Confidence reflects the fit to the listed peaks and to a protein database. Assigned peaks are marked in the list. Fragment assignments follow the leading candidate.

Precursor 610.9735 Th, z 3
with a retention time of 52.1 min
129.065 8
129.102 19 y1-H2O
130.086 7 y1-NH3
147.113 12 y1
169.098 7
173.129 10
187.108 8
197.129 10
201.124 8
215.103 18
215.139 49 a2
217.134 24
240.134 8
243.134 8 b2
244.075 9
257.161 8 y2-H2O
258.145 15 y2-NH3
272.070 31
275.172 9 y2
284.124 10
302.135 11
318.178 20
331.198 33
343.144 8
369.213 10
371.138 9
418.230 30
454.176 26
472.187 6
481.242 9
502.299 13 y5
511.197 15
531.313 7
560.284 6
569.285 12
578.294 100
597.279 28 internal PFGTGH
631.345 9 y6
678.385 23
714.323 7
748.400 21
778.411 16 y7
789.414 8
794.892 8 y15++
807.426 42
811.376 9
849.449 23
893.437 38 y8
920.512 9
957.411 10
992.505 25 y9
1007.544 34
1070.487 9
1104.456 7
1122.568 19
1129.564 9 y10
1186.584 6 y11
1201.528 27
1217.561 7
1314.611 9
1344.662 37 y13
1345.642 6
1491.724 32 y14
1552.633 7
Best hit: EIPFGTGHVDFEGGIQK (confidence 0.99)
Modifications: none
Chemical formula: C83H123N21O26
Matched intensity: 32%
Cleavages seen: 12 of 16
Precursor neutral mass: 1829.899 Da
Apparently also in the isolation window: VDSIEFLSPSK, 2+, precursor 611.32. Ions: b2 215.103, b3 302.135, y3 331.198, y4 418.230, y5 531.313, y6 678.385, y7 807.426, y8 920.512, y9 1007.544, y10 1122.568

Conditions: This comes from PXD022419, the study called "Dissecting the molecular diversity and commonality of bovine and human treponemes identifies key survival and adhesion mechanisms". Comparative genomics of bovine digital dermatitis treponemes, human treponemes and a bovine gastrointestinal treponeme, supported by shotgun proteomics of the sequenced strains grown in routine culture. Proteomes were used to confirm expression of genes unique to bovine strains, such as the phosphate utilisation cluster and the mannuronic acid sugar pathway. The peptides come from proteins digested with trypsin. The data come from Q Exactive.